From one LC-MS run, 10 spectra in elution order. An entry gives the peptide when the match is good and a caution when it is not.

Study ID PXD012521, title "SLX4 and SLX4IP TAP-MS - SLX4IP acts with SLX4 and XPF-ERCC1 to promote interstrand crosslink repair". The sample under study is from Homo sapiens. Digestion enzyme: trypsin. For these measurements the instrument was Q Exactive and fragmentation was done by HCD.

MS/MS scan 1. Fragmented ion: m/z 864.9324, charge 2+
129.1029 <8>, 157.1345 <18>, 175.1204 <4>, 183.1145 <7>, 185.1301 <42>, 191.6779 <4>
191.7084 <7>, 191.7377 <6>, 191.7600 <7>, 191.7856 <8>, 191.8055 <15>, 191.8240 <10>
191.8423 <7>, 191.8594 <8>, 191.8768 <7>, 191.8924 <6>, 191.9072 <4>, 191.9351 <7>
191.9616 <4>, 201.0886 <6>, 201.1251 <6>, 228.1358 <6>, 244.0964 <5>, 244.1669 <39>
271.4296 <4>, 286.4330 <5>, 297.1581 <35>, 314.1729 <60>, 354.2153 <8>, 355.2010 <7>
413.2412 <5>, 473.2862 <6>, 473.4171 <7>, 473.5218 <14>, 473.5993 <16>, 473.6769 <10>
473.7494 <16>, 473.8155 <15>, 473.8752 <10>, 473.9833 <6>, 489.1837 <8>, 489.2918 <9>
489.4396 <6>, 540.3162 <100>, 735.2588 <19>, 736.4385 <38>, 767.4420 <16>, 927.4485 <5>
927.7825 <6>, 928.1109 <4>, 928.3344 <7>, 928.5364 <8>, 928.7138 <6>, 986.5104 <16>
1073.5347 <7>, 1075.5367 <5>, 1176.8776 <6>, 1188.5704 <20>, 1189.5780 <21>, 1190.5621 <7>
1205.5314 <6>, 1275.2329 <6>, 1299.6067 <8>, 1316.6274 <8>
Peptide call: LAEVQDSSM[Dioxidation]PVPAQPK - fairly confident
Calculated mass: 1727.8400 Da
Peaks accounted for:
- y2, 244.17
- y5, 540.32
- y7, 736.44
- y9, 986.51
- y10, 1073.53
- y11, 1188.57
- y12, 1316.63
- b2, 185.13
- b3, 314.17
- b4, 413.24
- y1-H2O, 129.10
- y3-H2O, 354.22
- y3-NH3, 355.20
- y12-NH3, 1299.61
- a2, 157.13
- int AE, 201.09
- int VQ, 228.14
- int QD, 244.10
- int PAQ, 297.16
- y11 iso1, 1189.58

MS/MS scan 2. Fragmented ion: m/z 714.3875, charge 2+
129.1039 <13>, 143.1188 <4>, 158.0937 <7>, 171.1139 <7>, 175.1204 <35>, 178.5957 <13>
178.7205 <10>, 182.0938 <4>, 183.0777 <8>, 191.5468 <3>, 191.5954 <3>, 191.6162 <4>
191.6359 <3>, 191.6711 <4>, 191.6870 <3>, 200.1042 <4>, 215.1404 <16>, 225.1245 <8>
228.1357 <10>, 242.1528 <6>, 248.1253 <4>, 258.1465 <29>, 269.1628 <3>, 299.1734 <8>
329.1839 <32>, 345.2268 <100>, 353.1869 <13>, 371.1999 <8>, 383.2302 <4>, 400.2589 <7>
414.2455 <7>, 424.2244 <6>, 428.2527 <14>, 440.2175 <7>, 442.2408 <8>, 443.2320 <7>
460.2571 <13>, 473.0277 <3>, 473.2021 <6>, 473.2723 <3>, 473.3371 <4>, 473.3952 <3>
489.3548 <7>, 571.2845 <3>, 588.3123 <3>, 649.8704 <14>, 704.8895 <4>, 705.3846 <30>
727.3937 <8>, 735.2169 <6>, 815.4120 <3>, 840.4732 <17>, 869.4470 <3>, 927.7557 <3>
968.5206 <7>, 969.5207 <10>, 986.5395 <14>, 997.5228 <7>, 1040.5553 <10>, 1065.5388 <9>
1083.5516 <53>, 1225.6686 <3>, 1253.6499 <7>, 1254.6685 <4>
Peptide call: ELQAELRQN[Deamidated]GLR - confident
Calculated mass: 1426.7528 Da
Peaks accounted for:
- y1, 175.12
- y3, 345.23
- y4, 460.26
- y5, 588.31
- y8, 986.54
- y11 2+, 649.87
- b3, 371.20
- b4, 442.24
- b7, 840.47
- b8, 968.52
- b9, 1083.55
- b11, 1253.65
- y1-NH3, 158.09
- y4-NH3, 443.23
- y5-NH3, 571.28
- y6-NH3, 727.39
- y8-NH3, 969.52
- y9-NH3, 1040.56
- b2-H2O, 225.12
- b3-H2O, 353.19
- b4-H2O, 424.22
- b9-H2O, 1065.54
- a2, 215.14
- a11, 1225.67
- precursor-H2O 2+, 705.38
- int GL-CO, 143.12
- int GL, 171.11
- int QA, 200.10
- int LQ, 242.15

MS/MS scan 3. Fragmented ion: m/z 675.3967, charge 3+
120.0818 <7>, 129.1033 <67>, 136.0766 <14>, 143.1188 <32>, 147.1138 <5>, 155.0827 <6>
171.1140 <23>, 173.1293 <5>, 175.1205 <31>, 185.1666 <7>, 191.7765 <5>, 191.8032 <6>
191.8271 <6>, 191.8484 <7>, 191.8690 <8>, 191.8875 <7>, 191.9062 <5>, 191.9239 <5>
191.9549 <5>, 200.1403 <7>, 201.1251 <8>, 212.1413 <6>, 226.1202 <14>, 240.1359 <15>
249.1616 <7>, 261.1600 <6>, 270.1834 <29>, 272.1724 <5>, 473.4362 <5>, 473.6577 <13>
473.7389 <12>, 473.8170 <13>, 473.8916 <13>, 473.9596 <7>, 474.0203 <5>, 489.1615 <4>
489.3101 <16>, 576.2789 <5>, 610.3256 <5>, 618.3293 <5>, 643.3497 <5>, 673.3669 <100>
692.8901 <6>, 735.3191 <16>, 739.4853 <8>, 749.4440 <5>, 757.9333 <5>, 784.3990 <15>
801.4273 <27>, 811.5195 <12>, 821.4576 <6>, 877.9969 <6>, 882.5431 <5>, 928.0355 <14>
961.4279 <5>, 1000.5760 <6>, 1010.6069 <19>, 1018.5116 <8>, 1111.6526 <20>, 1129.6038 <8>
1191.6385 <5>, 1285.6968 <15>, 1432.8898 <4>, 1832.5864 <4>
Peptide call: GIVLEKVGVEAKQP[Oxidation]NSAIR - leaning
Peaks accounted for:
- y1, 175.12
- y6, 673.37
- y7, 801.43
- y10, 1129.60
- y12, 1285.70
- y12 2+, 643.35
- y13 2+, 692.89
- y15 2+, 821.46
- y16 2+, 878.00
- b2, 171.11
- b3, 270.18
- y7-NH3, 784.40
- a2, 143.12

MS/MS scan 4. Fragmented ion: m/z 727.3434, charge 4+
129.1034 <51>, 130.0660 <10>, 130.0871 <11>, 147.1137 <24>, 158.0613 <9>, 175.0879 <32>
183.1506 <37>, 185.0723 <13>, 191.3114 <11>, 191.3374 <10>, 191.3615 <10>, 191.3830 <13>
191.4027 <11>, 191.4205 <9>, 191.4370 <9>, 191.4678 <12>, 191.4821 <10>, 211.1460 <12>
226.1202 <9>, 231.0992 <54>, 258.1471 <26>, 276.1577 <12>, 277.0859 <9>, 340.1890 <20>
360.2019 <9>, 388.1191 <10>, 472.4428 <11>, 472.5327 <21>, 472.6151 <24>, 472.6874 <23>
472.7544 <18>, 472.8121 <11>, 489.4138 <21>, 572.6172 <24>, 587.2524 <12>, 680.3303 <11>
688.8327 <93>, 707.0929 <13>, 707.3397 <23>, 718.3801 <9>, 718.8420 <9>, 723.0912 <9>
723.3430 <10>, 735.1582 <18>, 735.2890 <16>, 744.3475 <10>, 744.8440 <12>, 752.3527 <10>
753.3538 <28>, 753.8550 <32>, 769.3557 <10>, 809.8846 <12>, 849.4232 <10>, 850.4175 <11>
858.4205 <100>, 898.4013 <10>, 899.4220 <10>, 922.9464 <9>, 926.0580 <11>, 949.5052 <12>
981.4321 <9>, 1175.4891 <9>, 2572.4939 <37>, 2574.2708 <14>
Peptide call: QWDKVEEM[Oxidation]EPLEPGRDEAATTW[Oxidation]EK - doubtful
Peaks accounted for:
- y1, 147.11
- y2, 276.16
- y5, 680.33
- y12 2+, 688.83
- y13 2+, 753.35
- y15 2+, 858.42
- y15 3+, 572.62
- y16 2+, 922.95
- y1-H2O, 129.10
- y1-NH3, 130.09
- y2-H2O, 258.15
- y13-H2O 2+, 744.35
- y13-NH3 2+, 744.84
- y15-H2O 2+, 849.42
- b6-NH3, 769.36
- b7-NH3, 898.40
- b9-H2O 2+, 587.25
- precursor-NH3 4+, 723.09
- int EPL, 340.19
- precursor-NH3 4+ iso1, 723.34
- y13 2+ iso1, 753.86

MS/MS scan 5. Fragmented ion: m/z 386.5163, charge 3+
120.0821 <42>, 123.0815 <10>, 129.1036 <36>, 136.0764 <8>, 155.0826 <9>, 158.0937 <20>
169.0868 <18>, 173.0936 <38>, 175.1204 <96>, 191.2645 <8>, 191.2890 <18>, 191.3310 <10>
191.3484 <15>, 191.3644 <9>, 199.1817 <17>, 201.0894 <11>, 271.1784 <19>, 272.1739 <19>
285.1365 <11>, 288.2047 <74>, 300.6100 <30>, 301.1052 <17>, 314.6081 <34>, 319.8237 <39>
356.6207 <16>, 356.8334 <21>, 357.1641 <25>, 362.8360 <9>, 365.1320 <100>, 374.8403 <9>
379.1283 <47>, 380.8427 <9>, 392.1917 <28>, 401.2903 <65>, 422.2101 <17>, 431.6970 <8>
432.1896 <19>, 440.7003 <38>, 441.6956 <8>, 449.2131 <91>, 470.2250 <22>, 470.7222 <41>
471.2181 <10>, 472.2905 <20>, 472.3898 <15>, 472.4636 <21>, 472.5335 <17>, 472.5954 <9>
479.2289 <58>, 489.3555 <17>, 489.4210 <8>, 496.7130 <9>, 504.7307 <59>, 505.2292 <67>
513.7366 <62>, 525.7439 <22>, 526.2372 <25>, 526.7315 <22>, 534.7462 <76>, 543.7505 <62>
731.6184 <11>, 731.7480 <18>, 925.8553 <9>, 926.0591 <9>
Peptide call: AENFQELLR, carrying a calcium ion in place of two protons (+37.947 Da) at an undetermined site - fairly confident
Peaks accounted for:
- y1, 175.12
- y2, 288.20
- y3, 401.29
- y6 2+, 422.21
- y7 2+, 479.23
- y7 3+, 319.82
- y8 2+, 543.75
- y8 3+, 362.84
- b2, 201.09
- y1-NH3, 158.09
- y2-NH3, 271.18
- y7-H2O 2+, 470.23
- y7-NH3 2+, 470.72
- y8-H2O 2+, 534.75
- a2, 173.09
- precursor-NH3 3+, 380.84
- immonium F, 120.08

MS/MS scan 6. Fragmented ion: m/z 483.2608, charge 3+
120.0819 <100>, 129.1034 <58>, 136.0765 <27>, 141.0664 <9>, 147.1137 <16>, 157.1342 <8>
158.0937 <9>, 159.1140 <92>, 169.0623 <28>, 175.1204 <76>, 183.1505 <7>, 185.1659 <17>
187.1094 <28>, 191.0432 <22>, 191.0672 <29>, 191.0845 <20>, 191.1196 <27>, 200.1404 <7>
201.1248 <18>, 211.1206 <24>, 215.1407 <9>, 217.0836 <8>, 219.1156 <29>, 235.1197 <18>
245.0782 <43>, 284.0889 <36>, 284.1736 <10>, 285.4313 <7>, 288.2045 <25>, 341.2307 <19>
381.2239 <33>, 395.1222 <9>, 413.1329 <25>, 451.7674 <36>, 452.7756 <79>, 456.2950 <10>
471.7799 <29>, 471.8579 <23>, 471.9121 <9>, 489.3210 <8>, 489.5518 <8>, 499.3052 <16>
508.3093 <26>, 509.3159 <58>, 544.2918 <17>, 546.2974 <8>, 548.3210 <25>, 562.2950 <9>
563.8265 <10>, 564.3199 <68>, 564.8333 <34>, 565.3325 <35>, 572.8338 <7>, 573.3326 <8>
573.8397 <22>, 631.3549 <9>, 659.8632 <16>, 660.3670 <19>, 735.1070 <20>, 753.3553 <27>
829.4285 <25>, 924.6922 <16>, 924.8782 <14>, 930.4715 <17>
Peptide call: EGDELARLP[Oxidation]YLR - leaning
Peaks accounted for:
- y1, 175.12
- y2, 288.20
- y4, 564.32
- y7 2+, 452.78
- y8 2+, 509.32
- y9 2+, 573.84
- y10 2+, 631.35
- y11 2+, 659.86
- y1-NH3, 158.09
- y5-NH3, 660.37
- y9-H2O 2+, 564.83
- y9-NH3 2+, 565.33
- b2-H2O, 169.06
- b3-H2O, 284.09
- b4-H2O, 413.13
- b7-H2O, 753.36
- int LAR, 341.23
- immonium Y, 136.08

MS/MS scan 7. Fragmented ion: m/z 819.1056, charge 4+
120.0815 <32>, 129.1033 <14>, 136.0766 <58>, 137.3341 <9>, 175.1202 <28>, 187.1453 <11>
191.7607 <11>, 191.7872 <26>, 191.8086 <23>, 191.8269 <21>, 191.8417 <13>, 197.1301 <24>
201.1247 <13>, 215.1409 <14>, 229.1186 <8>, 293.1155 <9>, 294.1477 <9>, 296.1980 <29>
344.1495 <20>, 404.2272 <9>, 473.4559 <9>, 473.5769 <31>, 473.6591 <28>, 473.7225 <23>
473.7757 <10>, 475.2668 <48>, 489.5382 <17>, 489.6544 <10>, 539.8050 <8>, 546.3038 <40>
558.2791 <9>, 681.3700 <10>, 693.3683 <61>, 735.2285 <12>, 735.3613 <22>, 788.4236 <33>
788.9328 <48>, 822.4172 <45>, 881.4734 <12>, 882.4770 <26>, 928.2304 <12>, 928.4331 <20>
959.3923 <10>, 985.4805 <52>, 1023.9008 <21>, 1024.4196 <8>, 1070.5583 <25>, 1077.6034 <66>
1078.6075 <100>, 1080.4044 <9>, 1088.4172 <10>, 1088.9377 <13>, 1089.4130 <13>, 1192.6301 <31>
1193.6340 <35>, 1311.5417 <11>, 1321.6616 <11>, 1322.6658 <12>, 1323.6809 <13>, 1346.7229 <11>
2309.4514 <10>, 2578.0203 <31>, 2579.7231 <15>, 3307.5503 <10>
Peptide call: SKDHEEDQENVNEAEM[Dioxidation]EEIYEFAATQR - doubtful
Peaks accounted for:
- y1, 175.12
- y3, 404.23
- y4, 475.27
- y5, 546.30
- y6, 693.37
- y7, 822.42
- y8, 985.48
- b11, 1311.54
- b17 2+, 1023.90
- b18 2+, 1088.42
- immonium F, 120.08
- immonium Y, 136.08

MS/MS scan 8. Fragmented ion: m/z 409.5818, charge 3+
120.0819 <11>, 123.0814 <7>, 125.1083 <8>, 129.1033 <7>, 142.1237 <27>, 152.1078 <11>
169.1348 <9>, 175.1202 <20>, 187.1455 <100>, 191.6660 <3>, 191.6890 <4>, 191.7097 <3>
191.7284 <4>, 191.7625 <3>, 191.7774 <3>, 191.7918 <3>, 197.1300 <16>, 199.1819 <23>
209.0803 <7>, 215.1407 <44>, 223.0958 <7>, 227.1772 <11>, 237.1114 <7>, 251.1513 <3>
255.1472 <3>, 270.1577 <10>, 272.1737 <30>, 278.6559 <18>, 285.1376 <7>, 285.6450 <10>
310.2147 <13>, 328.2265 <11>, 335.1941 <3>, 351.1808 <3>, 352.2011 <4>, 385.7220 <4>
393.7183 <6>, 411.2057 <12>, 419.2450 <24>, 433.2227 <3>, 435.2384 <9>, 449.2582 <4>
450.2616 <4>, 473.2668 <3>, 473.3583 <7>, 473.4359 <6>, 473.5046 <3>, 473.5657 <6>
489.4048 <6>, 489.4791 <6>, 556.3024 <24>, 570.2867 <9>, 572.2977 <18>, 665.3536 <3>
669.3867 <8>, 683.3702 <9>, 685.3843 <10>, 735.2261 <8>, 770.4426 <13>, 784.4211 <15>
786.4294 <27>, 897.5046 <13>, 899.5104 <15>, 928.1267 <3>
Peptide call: no peptide assigned

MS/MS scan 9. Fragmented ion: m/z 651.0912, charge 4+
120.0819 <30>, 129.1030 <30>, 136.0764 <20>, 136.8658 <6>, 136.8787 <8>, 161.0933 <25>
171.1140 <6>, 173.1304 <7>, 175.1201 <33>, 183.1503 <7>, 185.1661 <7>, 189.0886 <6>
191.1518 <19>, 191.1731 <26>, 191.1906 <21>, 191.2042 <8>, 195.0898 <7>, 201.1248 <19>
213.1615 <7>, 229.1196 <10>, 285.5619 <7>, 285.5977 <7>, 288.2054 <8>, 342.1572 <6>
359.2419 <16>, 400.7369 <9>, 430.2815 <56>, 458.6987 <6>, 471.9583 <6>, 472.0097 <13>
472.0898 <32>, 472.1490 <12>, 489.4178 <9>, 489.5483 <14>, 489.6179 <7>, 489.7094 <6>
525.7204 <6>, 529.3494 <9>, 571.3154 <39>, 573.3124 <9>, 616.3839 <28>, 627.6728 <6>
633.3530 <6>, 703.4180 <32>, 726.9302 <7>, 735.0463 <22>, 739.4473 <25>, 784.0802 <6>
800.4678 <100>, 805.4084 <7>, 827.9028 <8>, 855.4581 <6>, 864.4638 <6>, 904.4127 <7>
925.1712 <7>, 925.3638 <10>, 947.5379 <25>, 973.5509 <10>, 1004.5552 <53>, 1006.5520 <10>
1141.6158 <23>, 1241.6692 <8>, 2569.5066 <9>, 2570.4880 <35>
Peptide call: TSGRGPW[Dioxidation]EM[Oxidation]VLVVHGFPSSVAALR - leaning or TSGRGP[Oxidation]W[Dioxidation]EMVLVVHGFPSSVAALR - doubtful
Peaks accounted for (first sequence):
- y1, 175.12
- y2, 288.21
- y3, 359.24
- y4, 430.28
- y5, 529.35
- y6, 616.38
- y7, 703.42
- y8, 800.47
- y8 2+, 400.74
- y9, 947.54
- y10, 1004.56
- y11, 1141.62
- y11 2+, 571.32
- y14 2+, 726.93
- b2, 189.09
- b9 2+, 525.72
- b15 2+, 827.90
- a2, 161.09
- int VA, 171.11
- int VL-CO, 185.17
- int HG, 195.09
- int VL, 213.16
- int HGF, 342.16
- immonium F, 120.08

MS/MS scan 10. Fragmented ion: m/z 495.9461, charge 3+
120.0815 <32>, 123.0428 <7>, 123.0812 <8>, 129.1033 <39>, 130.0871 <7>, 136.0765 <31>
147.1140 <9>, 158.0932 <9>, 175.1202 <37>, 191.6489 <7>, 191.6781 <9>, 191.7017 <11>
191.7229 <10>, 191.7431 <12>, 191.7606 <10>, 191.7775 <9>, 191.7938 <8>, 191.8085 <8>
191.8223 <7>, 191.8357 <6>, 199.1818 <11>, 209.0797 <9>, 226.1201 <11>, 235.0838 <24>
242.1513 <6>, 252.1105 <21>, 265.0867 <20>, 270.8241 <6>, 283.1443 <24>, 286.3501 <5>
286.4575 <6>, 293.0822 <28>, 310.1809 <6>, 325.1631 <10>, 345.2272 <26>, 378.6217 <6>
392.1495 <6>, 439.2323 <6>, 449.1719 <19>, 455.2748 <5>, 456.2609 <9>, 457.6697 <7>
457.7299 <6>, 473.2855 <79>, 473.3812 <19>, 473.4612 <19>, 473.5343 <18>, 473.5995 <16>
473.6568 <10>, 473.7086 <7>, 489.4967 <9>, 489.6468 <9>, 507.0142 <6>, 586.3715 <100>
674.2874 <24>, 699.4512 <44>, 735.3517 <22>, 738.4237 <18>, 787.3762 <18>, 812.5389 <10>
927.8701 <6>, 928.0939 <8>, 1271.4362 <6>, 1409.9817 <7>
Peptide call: M[Dioxidation]EVGPQLLLQAVR - fairly confident
Calculated mass: 1484.8021 Da
Peaks accounted for:
- y1, 175.12
- y3, 345.23
- y4, 473.29
- y5, 586.37
- y6, 699.45
- y7, 812.54
- b2, 293.08
- b3, 392.15
- b4, 449.17
- b6, 674.29
- b7, 787.38
- y1-NH3, 158.09
- y4-H2O, 455.27
- y4-NH3, 456.26
- a2, 265.09
- int PQ, 226.12
- int QL, 242.15
- int GPQ, 283.14